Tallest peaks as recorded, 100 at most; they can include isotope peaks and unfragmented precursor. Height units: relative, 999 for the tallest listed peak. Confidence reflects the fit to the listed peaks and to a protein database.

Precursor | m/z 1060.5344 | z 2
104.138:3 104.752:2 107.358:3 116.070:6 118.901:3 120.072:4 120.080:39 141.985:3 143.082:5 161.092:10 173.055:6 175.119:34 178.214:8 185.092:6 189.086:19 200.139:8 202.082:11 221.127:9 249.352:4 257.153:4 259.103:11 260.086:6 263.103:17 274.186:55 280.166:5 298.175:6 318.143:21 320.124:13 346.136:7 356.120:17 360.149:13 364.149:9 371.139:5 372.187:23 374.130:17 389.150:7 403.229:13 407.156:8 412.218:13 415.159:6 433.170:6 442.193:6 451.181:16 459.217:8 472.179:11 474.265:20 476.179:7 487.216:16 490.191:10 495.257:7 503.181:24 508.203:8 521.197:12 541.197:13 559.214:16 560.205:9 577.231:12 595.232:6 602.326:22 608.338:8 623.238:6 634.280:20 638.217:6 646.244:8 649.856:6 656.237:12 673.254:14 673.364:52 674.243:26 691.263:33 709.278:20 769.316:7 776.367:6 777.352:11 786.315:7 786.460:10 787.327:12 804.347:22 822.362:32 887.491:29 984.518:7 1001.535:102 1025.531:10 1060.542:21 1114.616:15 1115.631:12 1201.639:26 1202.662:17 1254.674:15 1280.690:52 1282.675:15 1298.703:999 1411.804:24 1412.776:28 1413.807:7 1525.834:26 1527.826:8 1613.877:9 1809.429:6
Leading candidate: STFDGSNIPSINTLAQAEVR (confidence 0.99)
Mass error: -0.1 ppm
Share of listed intensity explained: 76%
Bond coverage: 16 of 19
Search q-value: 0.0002
Order taken from the database: S1-T2, F3-D4, T13-L14
Explained peaks: {"175.119": "y_1", "274.186": "y_2", "403.229": "y_3", "474.265": "y_4", "602.326": "y_5", "673.364": "y_6", "887.491": "y_8", "1001.535": "y_9", "1114.616": "y_10", "1201.639": "y_11", "1298.703": "y_12", "649.856": "y_12++", "1525.834": "y_14", "189.086": "b_2", "451.181": "b_4", "508.203": "b_5", "595.232": "b_6", "709.278": "b_7", "822.362": "b_8", "984.518": "y_9-NH3", "1280.690": "y_12-H2O", "318.143": "b_3-H2O", "433.170": "b_4-H2O", "490.191": "b_5-H2O", "577.231": "b_6-H2O", "691.263": "b_7-H2O", "804.347": "b_8-H2O", "161.092": "a_2", "173.055": "int DG", "185.092": "int PS", "202.082": "int SN", "259.103": "int GSN", "260.086": "int DGS", "263.103": "int FD", "280.166": "int IPS-H2O", "298.175": "int IPS", "320.124": "int FDG", "364.149": "int TFD", "372.187": "int GSNI", "374.130": "int DGSN", "407.156": "int FDGS", "412.218": "int SNIP", "120.080": "imm F"}

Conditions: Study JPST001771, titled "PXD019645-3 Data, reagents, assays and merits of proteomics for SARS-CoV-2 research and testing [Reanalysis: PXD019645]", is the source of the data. Sample details: material: cells. The protein sample was treated with trypsin for digestion. Run on Orbitrap Fusion Lumos.